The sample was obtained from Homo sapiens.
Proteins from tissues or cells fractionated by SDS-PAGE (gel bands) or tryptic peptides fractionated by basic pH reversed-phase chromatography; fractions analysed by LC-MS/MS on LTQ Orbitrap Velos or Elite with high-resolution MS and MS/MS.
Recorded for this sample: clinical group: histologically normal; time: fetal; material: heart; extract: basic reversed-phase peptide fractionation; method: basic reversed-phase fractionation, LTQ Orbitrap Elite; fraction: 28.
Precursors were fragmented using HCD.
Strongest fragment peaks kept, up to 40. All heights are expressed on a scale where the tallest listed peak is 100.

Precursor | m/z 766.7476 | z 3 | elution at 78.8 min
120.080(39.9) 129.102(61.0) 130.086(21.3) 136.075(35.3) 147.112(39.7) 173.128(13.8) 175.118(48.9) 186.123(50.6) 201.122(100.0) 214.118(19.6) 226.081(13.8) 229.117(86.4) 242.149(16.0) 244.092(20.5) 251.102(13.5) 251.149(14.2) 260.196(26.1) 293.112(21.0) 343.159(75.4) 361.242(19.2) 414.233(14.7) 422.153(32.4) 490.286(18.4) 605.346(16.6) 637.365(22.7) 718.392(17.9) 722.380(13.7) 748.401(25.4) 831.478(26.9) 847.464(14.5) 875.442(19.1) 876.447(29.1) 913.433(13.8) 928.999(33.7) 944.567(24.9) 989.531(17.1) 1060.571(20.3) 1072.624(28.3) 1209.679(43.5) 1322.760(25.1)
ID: VENVYEEILHQILLDETLK
Confidence: 99%
Mods: none | Formula: C104H168N24O34 | Calculated monoisotopic mass: 2297.2155 Da | Matched intensity: 76% | Precursor neutral mass: 2297.221 Da | Stretches of unproven order: V1-E2, Y5-I8
Labelled peaks: 129.102 = y1-H2O, 130.086 = y1-NH3, 136.075 = imm. Y, 147.112 = y1, 186.123 = internal NV-CO, 201.122 = a2, 214.118 = internal NV, 226.081 = internal EN-H2O, 229.117 = b2, 242.149 = internal QI, 244.092 = internal EN, 251.149 = internal LH, 260.196 = y2, 293.112 = internal YE, 343.159 = b3, 361.242 = y3, 422.153 = internal YEE, 490.286 = y4, 605.346 = y10²⁺, 718.392 = y6, 831.478 = y7, 847.464 = b14²⁺, 928.999 = y15²⁺, 944.567 = y8, 1072.624 = y9, 1209.679 = y10, 1322.760 = y11